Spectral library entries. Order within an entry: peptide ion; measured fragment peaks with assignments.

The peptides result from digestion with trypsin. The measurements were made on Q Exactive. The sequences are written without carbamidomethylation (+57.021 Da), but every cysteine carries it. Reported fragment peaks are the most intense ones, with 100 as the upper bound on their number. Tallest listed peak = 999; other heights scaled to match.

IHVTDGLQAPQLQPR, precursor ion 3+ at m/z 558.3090
116.690, 45
120.081, 397
121.397, 47
121.557, 47
129.066, 117
129.102, 652
129.410, 53
129.925, 49
130.086, 187
136.076, 623
141.102, 72
147.113, 291
159.092, 55
159.112, 108
171.149, 80
175.119, 119 y1
182.081, 50
183.149, 338
185.092, 60
185.165, 526
186.124, 54
187.108, 195
198.124, 75
201.123, 112
211.144, 54
213.160, 715
226.119, 225
235.144, 68
240.635, 58
246.181, 76
247.429, 53
250.119, 344
251.150, 312 b2
256.438, 58
260.493, 52
263.139, 81
272.171, 310 y2
278.147, 52
279.459, 49
286.201, 60
294.182, 55
304.329, 296
314.953, 53
322.809, 55
350.218, 178 b3
395.745, 56
400.229, 60 y3
410.039, 55
429.767, 56
513.313, 105 y4
528.847, 53
571.383, 52
571.508, 50
590.326, 107
623.314, 524 b6
641.372, 290 y5
705.352, 97
718.397, 248
722.669, 58
736.397, 315 b7
738.425, 999 y6
804.420, 412
809.461, 328 y7
831.478, 68
839.412, 289
864.458, 56 b8
871.624, 53
886.623, 52
888.501, 64
903.488, 378
928.534, 65
1009.777, 55
1283.233, 54
1385.046, 62
1562.064, 60
Certainty: firm

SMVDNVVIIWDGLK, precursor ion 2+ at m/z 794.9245
111.752, 62
113.740, 94
120.081, 612
123.464, 57
129.102, 86 y1-H2O
129.410, 82
129.412, 86
130.065, 100
130.087, 79 y1-NH3
136.076, 391
139.177, 66
143.082, 904
147.113, 368 y1
148.559, 70
159.092, 296 immonium W
166.087, 116
175.119, 115
186.124, 78
187.145, 72
191.085, 836 a2
201.124, 76
202.208, 74
207.777, 63
219.080, 999 b2
222.152, 56
229.119, 135
230.077, 86 internal-DN
246.156, 133
270.869, 69
284.197, 72
300.138, 64 b3-H2O
304.329, 181
312.156, 91
317.218, 427 y3
329.146, 262 internal-VDN
330.166, 85
335.139, 84
352.165, 94
425.240, 69
428.214, 130 internal-VDNV
432.245, 151 y4
512.181, 82
514.343, 78
529.208, 93 b5-H2O
530.192, 150 b5-NH3
557.976, 67
572.865, 62
618.324, 591 y5
629.260, 109 b6-NH3
646.288, 79 b6
704.373, 114
712.531, 71
731.409, 373 y6
733.133, 68
759.757, 91
787.384, 77
810.372, 68
817.466, 72
844.493, 427 y7
913.989, 59
943.515, 64
943.562, 757 y8
966.604, 65
1042.630, 127 y9
1156.671, 107 y10
1242.723, 68
1271.699, 108 y11
1280.810, 69
1328.371, 67
Certainty: firm